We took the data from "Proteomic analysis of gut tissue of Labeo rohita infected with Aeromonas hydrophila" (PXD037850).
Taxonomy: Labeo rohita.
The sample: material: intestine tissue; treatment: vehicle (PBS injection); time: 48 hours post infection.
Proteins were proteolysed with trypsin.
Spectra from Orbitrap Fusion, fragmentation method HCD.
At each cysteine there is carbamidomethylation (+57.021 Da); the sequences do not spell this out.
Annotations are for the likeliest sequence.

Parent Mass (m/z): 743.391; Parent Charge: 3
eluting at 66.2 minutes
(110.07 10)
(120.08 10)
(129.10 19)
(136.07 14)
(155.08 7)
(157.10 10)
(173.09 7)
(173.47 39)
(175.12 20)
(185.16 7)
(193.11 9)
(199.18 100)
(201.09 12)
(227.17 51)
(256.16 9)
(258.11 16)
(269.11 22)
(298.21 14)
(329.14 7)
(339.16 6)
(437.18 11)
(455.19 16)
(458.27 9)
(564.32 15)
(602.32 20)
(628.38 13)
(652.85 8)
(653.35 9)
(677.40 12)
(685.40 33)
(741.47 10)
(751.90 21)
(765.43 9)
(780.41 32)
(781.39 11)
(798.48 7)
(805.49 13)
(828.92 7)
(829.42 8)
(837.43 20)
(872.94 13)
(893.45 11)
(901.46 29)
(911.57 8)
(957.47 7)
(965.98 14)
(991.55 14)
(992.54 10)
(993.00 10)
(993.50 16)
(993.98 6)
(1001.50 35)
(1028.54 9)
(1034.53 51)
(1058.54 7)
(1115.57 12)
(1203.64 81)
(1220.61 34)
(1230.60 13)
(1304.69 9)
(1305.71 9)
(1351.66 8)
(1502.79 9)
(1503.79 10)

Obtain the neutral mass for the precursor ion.
2227.151 Da, i.e. (m/z − 1.00728) × 3.

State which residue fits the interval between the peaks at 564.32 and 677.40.
Taking the difference yields 113.08, in agreement with leucine or isoleucine (L/I), residue mass 113.08.

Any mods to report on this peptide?
No, there is none to report.

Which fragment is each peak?
y(1)	175.12
y(4)	564.32
y(5)	677.40
y(6)	805.49
y(8)	991.55
y(10)	1203.64
y(10)^2+	602.32
y(11)	1304.69
y(11)^2+	652.85
y(13)	1502.79
y(13)^2+	751.90
y(14)^2+	780.41
y(15)^2+	837.43
y(16)^2+	872.94
y(17)^2+	901.46
y(18)^2+	965.98
y(19)^2+	1001.50
b(2)	227.17
b(3)	298.21
y(15)-NH3^2+	828.92
y(18)-NH3^2+	957.47
y(19)-NH3^2+	993.00
a(2)	199.18
int(GP)	155.08
int(AE-CO)	173.09
int(AE)	201.09
int(AEG)	258.11
int(AEGA)	329.14
imm(F)	120.08
y(15)-NH3^2+ iso1	829.42
y(19)-NH3^2+ iso1	993.50
y(13) iso1	1503.79

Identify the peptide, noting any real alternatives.
#1 IIAEGANGPTTPDADKIFLER | 99%

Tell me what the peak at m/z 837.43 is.
m/z 837.43 is identified as y(15)^2+, representing the last 15 residues (NGPTTPDADKIFLER), charge 2+.

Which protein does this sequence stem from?
Glutamate dehydrogenase, mitochondrial (H4Q32_016514, A0ABQ8M9A4), residues 464 to 484; the same sequence is also encoded elsewhere (other genes: 1).